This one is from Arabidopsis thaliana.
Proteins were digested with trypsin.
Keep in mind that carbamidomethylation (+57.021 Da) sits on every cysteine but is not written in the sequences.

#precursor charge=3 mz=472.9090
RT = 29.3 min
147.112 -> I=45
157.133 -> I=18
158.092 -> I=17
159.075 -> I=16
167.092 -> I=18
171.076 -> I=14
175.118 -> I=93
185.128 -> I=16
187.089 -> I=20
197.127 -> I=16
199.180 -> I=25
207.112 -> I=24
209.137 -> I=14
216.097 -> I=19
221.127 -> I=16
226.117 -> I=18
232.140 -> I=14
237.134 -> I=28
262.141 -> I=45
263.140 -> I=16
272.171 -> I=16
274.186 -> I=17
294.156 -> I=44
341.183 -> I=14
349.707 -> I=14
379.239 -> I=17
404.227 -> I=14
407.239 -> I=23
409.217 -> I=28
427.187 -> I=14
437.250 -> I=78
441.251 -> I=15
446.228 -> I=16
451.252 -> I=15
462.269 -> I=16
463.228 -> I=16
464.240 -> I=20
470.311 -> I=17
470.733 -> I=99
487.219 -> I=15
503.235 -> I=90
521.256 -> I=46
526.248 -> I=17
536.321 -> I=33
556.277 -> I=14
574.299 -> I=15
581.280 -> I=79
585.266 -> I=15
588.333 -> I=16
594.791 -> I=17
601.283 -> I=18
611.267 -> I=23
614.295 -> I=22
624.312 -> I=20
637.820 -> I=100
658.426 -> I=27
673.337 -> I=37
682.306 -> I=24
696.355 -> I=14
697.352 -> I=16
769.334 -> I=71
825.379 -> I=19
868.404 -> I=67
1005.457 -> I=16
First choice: AALGVHVSAYGEDK - 99%
Mods: none; Chemical formula: C62H97N17O21; Theoretical neutral mass: 1415.7045 Da; Mass error: +0.5 ppm; Precursor neutral mass: 1415.705 Da; Residues the ladder does not order: G4-V5, Y10-E12
Ions assigned:
147.112  y1
262.141  y2
611.267  y5
682.306  y6
769.334  y7
868.404  y8
1005.457  y9
503.235  y9 2+
581.280  y11 2+
637.820  y12 2+
673.337  y13 2+
187.089  y3-H2O 2+
294.156  int GVH
407.239  int LGVH